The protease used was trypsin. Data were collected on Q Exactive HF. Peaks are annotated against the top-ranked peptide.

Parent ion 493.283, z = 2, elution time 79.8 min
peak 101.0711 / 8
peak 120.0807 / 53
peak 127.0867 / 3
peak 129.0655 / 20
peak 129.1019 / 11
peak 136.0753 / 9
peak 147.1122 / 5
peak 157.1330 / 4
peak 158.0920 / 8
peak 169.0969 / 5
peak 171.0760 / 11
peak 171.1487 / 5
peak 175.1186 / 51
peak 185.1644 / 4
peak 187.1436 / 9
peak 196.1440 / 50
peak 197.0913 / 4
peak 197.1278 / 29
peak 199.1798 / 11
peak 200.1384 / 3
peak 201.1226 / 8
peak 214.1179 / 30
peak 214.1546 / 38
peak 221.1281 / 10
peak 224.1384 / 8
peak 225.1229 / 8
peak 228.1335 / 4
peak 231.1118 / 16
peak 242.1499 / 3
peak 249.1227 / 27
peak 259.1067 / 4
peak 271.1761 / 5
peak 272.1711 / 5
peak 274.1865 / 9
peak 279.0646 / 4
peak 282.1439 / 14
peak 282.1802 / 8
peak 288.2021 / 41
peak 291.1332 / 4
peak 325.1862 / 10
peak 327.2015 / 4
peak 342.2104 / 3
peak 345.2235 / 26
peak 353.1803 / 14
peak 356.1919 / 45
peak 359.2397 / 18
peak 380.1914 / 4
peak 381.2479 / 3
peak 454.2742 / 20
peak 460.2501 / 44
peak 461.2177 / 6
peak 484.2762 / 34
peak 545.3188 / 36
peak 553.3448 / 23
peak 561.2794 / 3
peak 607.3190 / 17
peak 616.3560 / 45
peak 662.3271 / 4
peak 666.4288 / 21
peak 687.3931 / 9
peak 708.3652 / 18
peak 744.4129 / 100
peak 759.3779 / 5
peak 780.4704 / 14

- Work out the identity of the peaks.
  175.1186 y1 +R, 288.2021 y2 +I, 359.2397 y3 +A, 545.3188 y4 +W, 616.3560 y5 +A, 687.3931 y6 +A, 744.4129 y7 +G, 242.1499 b2 +QI, 158.0920 y1-NH3, 342.2104 y3-NH3, 224.1384 b2-H2O, 225.1229 b2-NH3, 282.1439 b3-NH3, 353.1803 b4-NH3, 101.0711 a1, 214.1546 a2, 271.1761 a3, 484.2762 parent-H2O^2, 129.0655 int GA

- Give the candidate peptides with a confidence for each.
  QIGAAWAIR - almost certain, 99%

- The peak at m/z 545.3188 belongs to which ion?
  The ion y4 gives the peak at m/z 545.3188; it corresponds to the last 4 residues (WAIR), charge 1+.

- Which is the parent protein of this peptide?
  Golgi-associated plant pathogenesis-related protein 1 (Glipr2, A0A2B4S9F4), residues 311 to 319.

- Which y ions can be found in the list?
  y1, y2, y3, y4, y5, y6 and y7.